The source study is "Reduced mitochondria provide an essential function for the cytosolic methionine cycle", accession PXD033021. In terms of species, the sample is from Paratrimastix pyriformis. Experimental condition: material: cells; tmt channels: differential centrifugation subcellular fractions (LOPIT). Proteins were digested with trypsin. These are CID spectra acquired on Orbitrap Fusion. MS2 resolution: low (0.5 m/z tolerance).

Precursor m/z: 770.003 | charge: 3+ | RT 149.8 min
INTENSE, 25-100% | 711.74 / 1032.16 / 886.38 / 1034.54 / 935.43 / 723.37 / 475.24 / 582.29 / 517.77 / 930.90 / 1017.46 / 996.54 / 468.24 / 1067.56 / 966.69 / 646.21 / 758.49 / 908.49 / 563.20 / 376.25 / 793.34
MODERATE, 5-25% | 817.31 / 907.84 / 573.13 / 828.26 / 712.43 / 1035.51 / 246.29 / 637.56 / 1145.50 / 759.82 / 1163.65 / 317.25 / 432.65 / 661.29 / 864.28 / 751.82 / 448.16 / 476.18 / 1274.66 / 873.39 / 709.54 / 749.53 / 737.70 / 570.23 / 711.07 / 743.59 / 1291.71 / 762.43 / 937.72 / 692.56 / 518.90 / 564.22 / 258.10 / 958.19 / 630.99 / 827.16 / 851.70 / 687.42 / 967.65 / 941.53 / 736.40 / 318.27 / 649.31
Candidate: no peptide assigned
Measured neutral mass: 2306.987 Da